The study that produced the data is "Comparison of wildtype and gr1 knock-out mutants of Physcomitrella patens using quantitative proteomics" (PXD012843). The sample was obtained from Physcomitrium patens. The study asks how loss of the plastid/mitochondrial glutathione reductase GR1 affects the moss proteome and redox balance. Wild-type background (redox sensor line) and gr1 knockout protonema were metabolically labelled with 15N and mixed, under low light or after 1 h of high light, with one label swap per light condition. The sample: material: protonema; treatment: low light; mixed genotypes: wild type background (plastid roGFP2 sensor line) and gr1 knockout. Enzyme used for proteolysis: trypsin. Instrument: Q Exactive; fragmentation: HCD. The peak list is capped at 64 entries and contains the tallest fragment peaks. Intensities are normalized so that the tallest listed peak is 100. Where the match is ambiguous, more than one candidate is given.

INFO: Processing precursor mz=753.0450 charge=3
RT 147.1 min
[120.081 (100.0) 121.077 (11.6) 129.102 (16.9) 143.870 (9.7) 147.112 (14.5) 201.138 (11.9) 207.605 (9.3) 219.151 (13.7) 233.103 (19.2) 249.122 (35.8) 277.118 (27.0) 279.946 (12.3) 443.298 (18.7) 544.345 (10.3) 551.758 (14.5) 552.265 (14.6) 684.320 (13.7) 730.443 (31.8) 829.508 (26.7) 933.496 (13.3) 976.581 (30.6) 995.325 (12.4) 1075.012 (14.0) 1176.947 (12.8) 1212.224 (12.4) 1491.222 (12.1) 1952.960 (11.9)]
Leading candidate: FEDNFDATNNLFVSVTPAKK, 0.90
Calculated mass: 2256.1063 Da
Precursor mass error: +3.1 ppm
Share of listed intensity explained: 61%
Backbone bonds with an ion: 8 of 19
Protein match: 23 kDa subunit of oxygen evolving system of photosystem II (LOC112288622, A0A2K1JUF3)
Position in protein: 133-152
Protein's organism: Physcomitrium patens
Annotated peaks: 120.081 imm. F; 249.122 a2; 730.443 y7; 976.581 y9; 277.118 b2; 829.508 y8; 443.298 y4; 129.102 y1-H2O; 147.112 y1; 933.496 y17^2; 544.345 y5